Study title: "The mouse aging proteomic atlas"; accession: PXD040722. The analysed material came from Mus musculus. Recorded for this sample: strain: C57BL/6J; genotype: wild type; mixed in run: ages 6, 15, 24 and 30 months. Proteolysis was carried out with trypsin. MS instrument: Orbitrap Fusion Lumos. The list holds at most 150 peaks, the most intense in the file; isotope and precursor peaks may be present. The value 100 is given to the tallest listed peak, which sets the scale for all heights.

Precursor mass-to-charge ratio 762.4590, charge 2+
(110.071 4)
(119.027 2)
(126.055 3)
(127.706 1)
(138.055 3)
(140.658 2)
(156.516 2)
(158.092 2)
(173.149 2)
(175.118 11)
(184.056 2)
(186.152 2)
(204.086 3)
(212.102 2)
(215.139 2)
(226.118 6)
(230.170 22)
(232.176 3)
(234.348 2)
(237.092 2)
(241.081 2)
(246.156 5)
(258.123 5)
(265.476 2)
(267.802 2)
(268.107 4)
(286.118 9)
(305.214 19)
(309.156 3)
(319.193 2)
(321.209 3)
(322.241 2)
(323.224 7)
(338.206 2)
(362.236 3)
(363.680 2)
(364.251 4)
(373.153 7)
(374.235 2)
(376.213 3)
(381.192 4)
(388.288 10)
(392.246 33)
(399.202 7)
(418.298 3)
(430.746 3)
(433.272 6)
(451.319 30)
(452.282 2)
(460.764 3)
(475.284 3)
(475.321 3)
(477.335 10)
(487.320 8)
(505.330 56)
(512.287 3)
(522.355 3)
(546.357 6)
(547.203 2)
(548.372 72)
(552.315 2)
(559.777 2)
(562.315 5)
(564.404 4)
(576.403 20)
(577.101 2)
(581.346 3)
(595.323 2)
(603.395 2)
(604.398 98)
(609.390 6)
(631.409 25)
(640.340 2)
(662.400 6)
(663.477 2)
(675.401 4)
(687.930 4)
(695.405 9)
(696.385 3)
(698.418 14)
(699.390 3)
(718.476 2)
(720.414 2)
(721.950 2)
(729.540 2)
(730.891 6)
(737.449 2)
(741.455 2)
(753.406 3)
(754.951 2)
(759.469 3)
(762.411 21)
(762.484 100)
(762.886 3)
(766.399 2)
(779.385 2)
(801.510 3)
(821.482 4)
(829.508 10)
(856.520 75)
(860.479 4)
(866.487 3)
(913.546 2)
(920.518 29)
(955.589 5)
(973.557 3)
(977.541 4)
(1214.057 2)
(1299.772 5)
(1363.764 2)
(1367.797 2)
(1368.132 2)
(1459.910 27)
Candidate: (tmtpro)-SLVPQM(ox)PK(tmtpro)
Certainty: 0.98
Elemental formula: C56[13C]14H120N12[15N]4O18S | Error: -0.3 ppm | Bond coverage: 6 of 7 | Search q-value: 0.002 | Protein: Kinesin family member 13B (Kif13b, A0A286YCV9) | Position in protein: 1456-1463 | Protein's organism: Mus musculus | Precursor neutral mass: 1522.903 Da
Marked peaks:
internal-PQ: 226.118
intact tag: 305.214
a1: 364.251
internal-PQM(ox): 373.153
b1: 392.246
y1: 451.319
y5 2+: 460.764
a2: 477.335
b2-H2O: 487.320
b2: 505.330
y2: 548.372
a3: 576.403
b3: 604.398
y3-CH4SO: 631.409
y3: 695.405
y4-CH4SO: 759.469
a5: 801.510
b5: 829.508
y5-CH4SO: 856.520
y5: 920.518
y6-CH4SO: 955.589